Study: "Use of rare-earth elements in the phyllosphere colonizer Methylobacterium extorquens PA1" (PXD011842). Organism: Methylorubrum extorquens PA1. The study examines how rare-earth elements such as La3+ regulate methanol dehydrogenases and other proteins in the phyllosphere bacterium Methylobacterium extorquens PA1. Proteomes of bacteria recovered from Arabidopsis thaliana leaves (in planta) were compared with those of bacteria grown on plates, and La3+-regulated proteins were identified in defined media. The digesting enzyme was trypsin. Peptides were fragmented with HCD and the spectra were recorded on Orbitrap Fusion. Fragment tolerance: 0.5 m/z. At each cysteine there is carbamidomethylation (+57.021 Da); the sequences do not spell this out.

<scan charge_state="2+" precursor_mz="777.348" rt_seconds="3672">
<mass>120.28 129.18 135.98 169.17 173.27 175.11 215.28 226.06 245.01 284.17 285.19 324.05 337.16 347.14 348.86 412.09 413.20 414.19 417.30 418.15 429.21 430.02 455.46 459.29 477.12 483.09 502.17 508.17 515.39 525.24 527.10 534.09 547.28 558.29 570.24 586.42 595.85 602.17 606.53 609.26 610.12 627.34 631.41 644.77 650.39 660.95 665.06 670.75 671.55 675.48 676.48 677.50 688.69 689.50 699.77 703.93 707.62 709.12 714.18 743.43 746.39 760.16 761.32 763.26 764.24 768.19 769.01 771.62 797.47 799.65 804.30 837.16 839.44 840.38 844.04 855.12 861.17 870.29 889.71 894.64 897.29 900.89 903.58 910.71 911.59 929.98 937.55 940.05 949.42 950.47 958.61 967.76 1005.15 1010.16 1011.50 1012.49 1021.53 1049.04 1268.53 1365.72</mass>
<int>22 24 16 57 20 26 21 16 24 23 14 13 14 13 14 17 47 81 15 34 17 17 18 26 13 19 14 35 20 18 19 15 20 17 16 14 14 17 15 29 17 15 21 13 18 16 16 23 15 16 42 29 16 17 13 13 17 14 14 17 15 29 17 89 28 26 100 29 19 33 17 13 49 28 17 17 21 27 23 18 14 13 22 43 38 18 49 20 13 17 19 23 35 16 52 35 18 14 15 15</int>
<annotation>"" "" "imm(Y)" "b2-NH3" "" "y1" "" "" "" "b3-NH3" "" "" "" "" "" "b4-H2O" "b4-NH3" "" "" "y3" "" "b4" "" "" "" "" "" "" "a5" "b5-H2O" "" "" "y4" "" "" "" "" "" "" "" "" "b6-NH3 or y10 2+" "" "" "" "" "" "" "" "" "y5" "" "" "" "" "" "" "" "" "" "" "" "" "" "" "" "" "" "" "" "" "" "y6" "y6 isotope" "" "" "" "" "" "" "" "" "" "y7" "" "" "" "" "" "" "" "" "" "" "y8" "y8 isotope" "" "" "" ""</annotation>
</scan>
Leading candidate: QGDELTAYEEGWR
Confidence in the match: confident, 99%
Calculated mass: 1552.6794 Da; Matched intensity: 24%; Measured neutral mass: 1552.681 Da; Order not shown by the fragments: Q1-E4, G11-W12